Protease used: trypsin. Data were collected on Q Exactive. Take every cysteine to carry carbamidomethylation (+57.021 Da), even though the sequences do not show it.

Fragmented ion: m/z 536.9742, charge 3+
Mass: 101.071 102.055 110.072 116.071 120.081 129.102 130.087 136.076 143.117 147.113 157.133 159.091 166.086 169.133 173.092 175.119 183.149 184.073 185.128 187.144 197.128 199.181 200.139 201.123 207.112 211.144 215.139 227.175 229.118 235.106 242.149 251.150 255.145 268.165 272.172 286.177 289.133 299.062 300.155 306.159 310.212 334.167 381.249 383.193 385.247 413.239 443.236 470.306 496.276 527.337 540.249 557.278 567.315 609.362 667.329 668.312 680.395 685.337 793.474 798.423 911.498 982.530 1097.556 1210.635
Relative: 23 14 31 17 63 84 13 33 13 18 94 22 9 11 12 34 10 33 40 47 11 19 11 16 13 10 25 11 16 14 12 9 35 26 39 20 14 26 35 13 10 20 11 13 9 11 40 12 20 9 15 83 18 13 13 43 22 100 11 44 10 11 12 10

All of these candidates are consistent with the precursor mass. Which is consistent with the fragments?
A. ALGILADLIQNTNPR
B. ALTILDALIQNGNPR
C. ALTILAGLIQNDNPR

Option B. Tally of matched b and y ions: 4 for A, 12 for B and 6 for C.

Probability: 99%
Interpreted peaks: 101.07 [imm Q], 157.13 [a_2+], 175.12 [y_1+], 185.13 [b_2+], 187.14 [internal-LT-CO], 197.13 [internal-LT-H2O], 199.18 [internal-IL-CO], 201.12 [internal-LD-CO], 215.14 [internal-LT], 227.18 [internal-IL], 229.12 [internal-LD], 242.15 [internal-IQ], 255.15 [y_2-NH3+], 268.17 [b_3-H2O+], 272.17 [y_2+], 286.18 [b_3+], 300.16 [internal-LDA], 381.25 [b_4-H2O+], 413.24 [internal-ILDA], 443.24 [y_4+], 540.25 [y_5-NH3+], 557.28 [y_5+], 609.36 [b_6-H2O+], 668.31 [y_6-NH3+], 680.40 [b_7-H2O+], 685.34 [y_6+], 793.47 [b_8-H2O+], 798.42 [y_7+], 911.50 [y_8+], 982.53 [y_9+], 1097.56 [y_10+], 1210.64 [y_11+]